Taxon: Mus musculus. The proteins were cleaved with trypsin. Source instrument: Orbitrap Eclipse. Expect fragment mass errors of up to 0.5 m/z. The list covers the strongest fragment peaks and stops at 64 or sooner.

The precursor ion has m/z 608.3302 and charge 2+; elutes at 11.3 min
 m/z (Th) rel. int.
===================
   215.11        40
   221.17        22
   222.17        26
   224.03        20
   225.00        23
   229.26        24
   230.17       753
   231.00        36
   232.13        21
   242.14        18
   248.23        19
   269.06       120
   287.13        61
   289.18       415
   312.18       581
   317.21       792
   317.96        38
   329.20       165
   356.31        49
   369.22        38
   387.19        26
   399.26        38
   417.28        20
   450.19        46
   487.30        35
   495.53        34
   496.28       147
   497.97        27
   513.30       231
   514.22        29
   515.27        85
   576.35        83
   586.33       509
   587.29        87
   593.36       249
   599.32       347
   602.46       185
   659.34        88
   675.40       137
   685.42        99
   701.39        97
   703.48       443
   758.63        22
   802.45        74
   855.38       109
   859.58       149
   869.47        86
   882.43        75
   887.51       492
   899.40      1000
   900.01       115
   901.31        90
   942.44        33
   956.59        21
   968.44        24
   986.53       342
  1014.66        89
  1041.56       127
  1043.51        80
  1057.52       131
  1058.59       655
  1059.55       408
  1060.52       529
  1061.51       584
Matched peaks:
| m/z | ion |
|---|---|
| 215.11 | y2-NH3 |
| 232.13 | y2 |
| 289.18 | a1 |
| 312.18 | y3-NH3 |
| 317.21 | b1 |
| 329.20 | y3 |
| 399.26 | y4-NH3 |
| 450.19 | y9 2+ |
| 487.30 | a3 |
| 496.28 | y5-NH3 |
| 513.30 | y5 |
| 514.22 | y5 isotope |
| 515.27 | b3 |
| 599.32 | precursor-H2O 2+ |
| 602.46 | b4 |
| 675.40 | a5 |
| 685.42 | b5-H2O |
| 701.39 | y7 |
| 703.48 | b5 |
| 802.45 | y8 |
| 869.47 | b7-H2O |
| 882.43 | y9-NH3 |
| 887.51 | b7 |
| 899.40 | y9 |
| 956.59 | a8 |
| 1041.56 | b9 |
Interpretation: [TMT6plex]-SPTSTPSPGR
Confidence: very high
Mods: a TMT 6/10/11-plex tag on the N-terminus
Calculated mass: 1214.6458 Da
Mass error: +0.0 ppm
Cleavages seen: 8 of 9
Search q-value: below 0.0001
From protein: Sucrase-isomaltase, intestinal (Sis, F8VQM5)
Organism: Mus musculus
Neutral mass: 1214.646 Da
Stretches of unproven order: P6-S7